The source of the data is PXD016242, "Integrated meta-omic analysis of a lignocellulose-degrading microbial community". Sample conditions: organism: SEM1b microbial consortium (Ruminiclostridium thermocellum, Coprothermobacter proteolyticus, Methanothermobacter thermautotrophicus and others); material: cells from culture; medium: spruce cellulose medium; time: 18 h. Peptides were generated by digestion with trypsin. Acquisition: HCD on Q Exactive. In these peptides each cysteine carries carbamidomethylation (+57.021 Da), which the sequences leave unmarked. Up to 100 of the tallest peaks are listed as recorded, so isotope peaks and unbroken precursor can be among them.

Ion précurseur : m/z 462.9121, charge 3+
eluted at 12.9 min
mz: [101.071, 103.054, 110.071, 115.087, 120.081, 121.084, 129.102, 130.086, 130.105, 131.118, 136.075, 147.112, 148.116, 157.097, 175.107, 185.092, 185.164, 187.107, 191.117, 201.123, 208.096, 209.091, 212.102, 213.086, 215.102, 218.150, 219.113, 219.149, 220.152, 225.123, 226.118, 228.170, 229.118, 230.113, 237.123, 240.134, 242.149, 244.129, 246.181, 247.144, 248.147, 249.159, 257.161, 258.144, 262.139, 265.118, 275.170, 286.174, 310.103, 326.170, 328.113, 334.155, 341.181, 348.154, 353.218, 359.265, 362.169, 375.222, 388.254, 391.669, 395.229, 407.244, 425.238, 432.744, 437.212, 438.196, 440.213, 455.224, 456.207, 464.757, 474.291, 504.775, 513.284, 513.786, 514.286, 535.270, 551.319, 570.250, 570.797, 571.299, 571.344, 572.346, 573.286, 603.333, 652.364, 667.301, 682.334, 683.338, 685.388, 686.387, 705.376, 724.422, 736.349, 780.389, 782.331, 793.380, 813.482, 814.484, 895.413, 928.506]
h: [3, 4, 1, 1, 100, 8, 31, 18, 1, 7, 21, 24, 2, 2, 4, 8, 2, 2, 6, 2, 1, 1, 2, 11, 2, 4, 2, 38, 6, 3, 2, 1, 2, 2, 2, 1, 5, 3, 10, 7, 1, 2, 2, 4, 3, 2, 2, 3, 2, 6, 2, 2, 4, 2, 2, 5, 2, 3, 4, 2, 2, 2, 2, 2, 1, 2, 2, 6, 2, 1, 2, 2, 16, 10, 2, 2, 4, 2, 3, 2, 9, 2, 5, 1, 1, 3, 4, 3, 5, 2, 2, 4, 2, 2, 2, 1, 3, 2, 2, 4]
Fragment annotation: 147.11 y1, 246.18 y2, 359.27 y3, 474.29 y4, 571.34 y5, 286.17 y5²⁺, 685.39 y6, 813.48 y7, 407.24 y7²⁺, 928.51 y8, 464.76 y8²⁺, 513.28 y9²⁺, 570.80 y10²⁺, 247.14 b2, 362.17 b3, 129.10 y1-H2O, 130.09 y1-NH3, 228.17 y2-H2O, 504.78 y9-NH3²⁺, 219.15 a2, 185.09 internal DP-CO, 187.11 internal VD-CO, 201.12 internal DI-CO, 212.10 internal NP, 213.09 internal DP, 215.10 internal VD, 229.12 internal DI, 244.13 internal DK, 326.17 internal PDI, 328.11 internal DPD, 341.18 internal PDK, 425.24 internal PDIV, 440.21 internal NPDI, 455.22 internal PDKN, 456.21 internal DPDK, 667.30 internal PDKNPD, 120.08 immonium F, 121.08 immonium F M+1, 130.11 y1-H2O M+1, 148.12 y1 M+1, 220.15 a2 M+1, 248.15 b2 M+1, 513.79 y9²⁺ M+1, 514.29 y9²⁺ M+2, 571.30 y10²⁺ M+1, 572.35 y5 M+1, 686.39 y6 M+1, 814.48 y7 M+1
Proposed sequence: FVDPDKNPDIVK (secure, 99%)
Mods: none
Formula: C63H99N15O20
Monoisotopic mass: 1385.7191 Da
Bond coverage: 10 of 11
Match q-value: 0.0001
Source protein: ABC-type uncharacterized transport system (Cthe_2708, A3DIX8)
Protein's organism: Acetivibrio thermocellus
Order not fixed by the main ion series: F1-V2